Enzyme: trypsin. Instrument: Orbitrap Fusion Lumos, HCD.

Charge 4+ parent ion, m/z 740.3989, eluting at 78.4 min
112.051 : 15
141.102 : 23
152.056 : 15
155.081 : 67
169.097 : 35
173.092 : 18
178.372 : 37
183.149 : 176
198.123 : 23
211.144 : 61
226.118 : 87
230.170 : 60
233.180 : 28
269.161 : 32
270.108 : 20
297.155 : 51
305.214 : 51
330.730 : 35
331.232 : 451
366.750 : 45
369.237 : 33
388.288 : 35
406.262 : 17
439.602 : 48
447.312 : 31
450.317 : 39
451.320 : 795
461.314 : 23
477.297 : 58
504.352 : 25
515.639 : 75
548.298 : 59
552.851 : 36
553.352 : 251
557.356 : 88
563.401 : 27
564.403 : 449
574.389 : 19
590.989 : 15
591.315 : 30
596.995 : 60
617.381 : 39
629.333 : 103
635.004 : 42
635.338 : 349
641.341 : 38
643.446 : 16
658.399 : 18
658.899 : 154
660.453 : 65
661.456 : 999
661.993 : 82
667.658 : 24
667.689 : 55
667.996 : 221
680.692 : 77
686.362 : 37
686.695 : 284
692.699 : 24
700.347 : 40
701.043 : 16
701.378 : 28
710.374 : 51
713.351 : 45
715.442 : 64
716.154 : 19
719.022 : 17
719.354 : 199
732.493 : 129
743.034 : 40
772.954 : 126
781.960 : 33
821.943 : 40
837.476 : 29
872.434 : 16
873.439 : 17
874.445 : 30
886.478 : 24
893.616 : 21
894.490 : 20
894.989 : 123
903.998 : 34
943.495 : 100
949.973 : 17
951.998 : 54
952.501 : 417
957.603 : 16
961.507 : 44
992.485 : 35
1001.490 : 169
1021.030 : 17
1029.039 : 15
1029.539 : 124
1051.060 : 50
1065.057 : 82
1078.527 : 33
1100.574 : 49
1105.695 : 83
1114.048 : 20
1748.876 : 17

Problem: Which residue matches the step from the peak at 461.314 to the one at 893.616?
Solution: The interval measures 432.302 and matches lysine (K) with a TMTpro tag, residue mass 432.302.

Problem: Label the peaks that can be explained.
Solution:
| m/z | ion |
|---|---|
| 451.320 | y1 |
| 564.403 | y2 |
| 661.456 | y3 |
| 331.232 | y3++ |
| 732.493 | y4 |
| 366.750 | y4++ |
| 957.603 | y7 |
| 461.314 | b1 |
| 893.616 | b2 |
| 447.312 | b2++ |
| 1105.695 | b4 |
| 553.352 | b4++ |
| 369.237 | b4+++ |
| 617.381 | b5++ |
| 821.943 | b8++ |
| 548.298 | b8+++ |
| 591.315 | b9+++ |
| 1001.490 | b11++ |
| 667.996 | b11+++ |
| 700.347 | b12+++ |
| 1078.527 | b13++ |
| 719.354 | b13+++ |
| 1114.048 | b14++ |
| 743.034 | b14+++ |
| 643.446 | y3-H2O |
| 658.899 | b6-H3PO4++ |
| 715.442 | b7-H3PO4++ |
| 772.954 | b8-H3PO4++ |
| 837.476 | b9-H3PO4++ |
| 894.989 | b10-H3PO4++ |
| 952.501 | b11-H3PO4++ |
| 992.485 | b11-H2O++ |
| 1029.539 | b13-H3PO4++ |
| 1065.057 | b14-H3PO4++ |
| 1100.574 | b15-H3PO4++ |
| 141.102 | int(AP-CO) |
| 155.081 | int(PG) |
| 169.097 | int(AP) |
| 183.149 | int(PL-CO) |
| 211.144 | int(PL) |
| 226.118 | int(PGA) |
| 270.108 | int(DPG) |
| 297.155 | int(PGAA) |
| 305.214 | whole tag |

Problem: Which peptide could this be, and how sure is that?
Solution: (tmtpro)-RK(tmtpro)PDQT(ph)LDEDDPGAAPLK(tmtpro), probability 99%

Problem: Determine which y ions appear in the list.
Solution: y1, y2, y3, y4 and y7.